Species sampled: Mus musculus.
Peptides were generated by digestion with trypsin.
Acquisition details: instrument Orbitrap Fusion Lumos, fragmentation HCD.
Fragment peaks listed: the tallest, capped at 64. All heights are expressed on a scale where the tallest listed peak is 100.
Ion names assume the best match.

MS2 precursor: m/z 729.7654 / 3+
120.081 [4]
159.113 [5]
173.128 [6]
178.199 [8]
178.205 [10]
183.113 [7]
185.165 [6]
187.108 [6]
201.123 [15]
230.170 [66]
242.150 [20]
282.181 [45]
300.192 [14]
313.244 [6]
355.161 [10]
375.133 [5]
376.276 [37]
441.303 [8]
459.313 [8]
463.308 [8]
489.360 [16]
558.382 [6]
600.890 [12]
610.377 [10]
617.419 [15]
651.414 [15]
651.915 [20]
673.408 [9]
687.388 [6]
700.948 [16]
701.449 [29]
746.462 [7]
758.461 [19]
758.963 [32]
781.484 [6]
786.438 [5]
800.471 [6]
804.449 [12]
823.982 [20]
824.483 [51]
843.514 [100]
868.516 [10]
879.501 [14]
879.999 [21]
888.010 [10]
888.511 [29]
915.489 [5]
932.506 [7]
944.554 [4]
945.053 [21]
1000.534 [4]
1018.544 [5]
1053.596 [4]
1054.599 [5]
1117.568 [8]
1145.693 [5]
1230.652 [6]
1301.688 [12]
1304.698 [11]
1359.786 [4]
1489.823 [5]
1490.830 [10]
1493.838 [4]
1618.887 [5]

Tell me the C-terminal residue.
Residue: lysine (K).

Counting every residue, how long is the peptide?
Residues: 15.

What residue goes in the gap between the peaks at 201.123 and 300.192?
Gap 99.069: valine (V), residue mass 99.068.

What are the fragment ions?
376.276 y1 +K(+229.16)
489.360 y2 +I
617.419 y3 +Q
746.462 y4 +E
843.514 y5 +P
600.890 y6^2 +K(+229.16)
651.414 y7^2 +T
700.948 y8^2 +V
758.461 y9^2 +D
823.982 y10^2 +M
888.010 y11^2 +Q
944.554 y12^2 +L
201.123 b2 +LS
300.192 b3 +V
879.501 y11-NH3^2
183.113 b2-H2O
282.181 b3-H2O
173.128 a2
159.113 SV-CO internal
187.108 SV internal
242.150 LQ internal
355.161 PEQ internal
375.133 QMD internal
441.303 TK(+229.16)-H2O internal
459.313 TK(+229.16) internal
558.382 VTK(+229.16) internal
673.408 DVTK(+229.16) internal
230.170 cleaved tag
651.915 y7^2 13C
758.963 y9^2 13C
879.999 y11-NH3^2 13C

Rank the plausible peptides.
1) LSVLQMDVTK(+229.16)PEQIK(+229.16) | 0.99

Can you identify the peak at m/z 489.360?
That's y2 at m/z 489.360, in other words the last 2 residues (IK), charge 1+.

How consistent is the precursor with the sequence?
By calculation the m/z is 729.7656, which means an error of -0.3 ppm.

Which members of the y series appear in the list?
y1, y2, y3, y4, y5, y6, y7, y8, y9, y10, y11 and y12.

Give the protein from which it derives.
Estradiol 17-beta-dehydrogenase 2 (Hsd17b2, P51658), residues 133 to 147.